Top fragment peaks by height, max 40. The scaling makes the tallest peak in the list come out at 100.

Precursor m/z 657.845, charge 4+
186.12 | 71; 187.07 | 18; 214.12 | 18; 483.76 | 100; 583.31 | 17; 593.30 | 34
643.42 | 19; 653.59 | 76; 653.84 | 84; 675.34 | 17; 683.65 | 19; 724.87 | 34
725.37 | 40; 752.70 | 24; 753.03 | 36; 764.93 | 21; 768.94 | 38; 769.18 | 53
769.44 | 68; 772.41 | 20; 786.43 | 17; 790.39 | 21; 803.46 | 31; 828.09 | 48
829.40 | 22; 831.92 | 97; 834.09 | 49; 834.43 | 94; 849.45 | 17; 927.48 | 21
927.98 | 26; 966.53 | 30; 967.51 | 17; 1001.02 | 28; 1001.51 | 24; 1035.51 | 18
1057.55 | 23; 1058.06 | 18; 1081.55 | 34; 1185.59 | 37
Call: KGEEALFTTRESVVDYC(cam)NRLLK, confident
Modified residues: carbamidomethylation on C17; Formula: C114H186N32O37S; Calculated monoisotopic mass: 2627.3377 Da; Cleavages seen: 14 of 21; Observed mass: 2627.351 Da
Annotation:
m/z 483.76: y7(2+)
m/z 831.92: b15(2+)
m/z 834.43: y21(3+) M+1
m/z 653.84: p-17(4+) M+1
m/z 653.59: p-17(4+)
m/z 186.12: b2
m/z 834.09: y21(3+)
m/z 828.09: b21(3+)
m/z 725.37: b13(2+) M+1
m/z 1081.55: y8
m/z 724.87: b13(2+)
m/z 803.46: y6
m/z 966.53: y7
m/z 1001.02: y16(2+)
m/z 927.98: y15(2+) M+1
m/z 752.70: b19(3+)
m/z 1057.55: y17(2+)
m/z 790.39: b20(3+)
m/z 927.48: y15(2+)
m/z 643.42: y5
m/z 187.07: int GE
m/z 675.34: b12(2+)
m/z 786.43: y6-17

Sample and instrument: The sample derives from Homo sapiens. Sample conditions: strain: U2OS; treatment: hydroxyurea; time: 2 h; extract: His10-SUMO-2 conjugate purification (denaturing). Digestion of the proteins employed trypsin. Precursor fragmentation: HCD.